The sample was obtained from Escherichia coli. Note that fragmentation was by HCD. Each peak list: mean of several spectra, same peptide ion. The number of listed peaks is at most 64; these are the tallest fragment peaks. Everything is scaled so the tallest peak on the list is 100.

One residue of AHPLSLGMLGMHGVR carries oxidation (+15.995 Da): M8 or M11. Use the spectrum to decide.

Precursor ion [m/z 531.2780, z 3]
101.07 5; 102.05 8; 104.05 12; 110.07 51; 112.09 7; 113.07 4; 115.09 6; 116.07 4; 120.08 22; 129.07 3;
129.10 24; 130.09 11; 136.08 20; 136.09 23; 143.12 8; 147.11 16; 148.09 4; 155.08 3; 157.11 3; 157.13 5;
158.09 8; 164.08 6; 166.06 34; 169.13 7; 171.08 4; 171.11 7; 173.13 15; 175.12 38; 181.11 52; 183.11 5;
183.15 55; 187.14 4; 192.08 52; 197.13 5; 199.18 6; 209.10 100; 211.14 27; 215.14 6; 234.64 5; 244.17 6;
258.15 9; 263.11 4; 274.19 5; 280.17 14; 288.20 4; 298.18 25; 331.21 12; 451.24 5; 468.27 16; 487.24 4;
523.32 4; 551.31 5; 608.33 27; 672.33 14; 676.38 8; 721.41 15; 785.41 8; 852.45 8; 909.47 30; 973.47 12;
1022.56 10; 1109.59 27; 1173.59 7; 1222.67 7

y6 at 672.33 and y7 at 785.41 can be explained by M11 but not by M8. The site of modification is M11; the peptide is AHPLSLGMLGM[Oxidation]HGVR.

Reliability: secure, 99%
Matched peaks:
175.12: y1
274.19: y2
331.21: y3
468.27: y4
234.64: y4^2
672.33: y6
785.41: y7
973.47: y9
487.24: y9^2
1173.59: y11
209.10: b2
676.38: b7
157.11: y1-H2O
158.09: y1-NH3
451.24: y4-NH3
551.31: y5-CH4SO
608.33: y6-CH4SO
721.41: y7-CH4SO
852.45: y8-CH4SO
909.47: y9-CH4SO
1022.56: y10-CH4SO
1109.59: y11-CH4SO
1222.67: y12-CH4SO
181.11: a2
258.15: int(SLG)
280.17: int(PLS-H2O)
298.18: int(PLS)
104.05: immonium M
110.07: immonium H
112.09: immonium R-NH3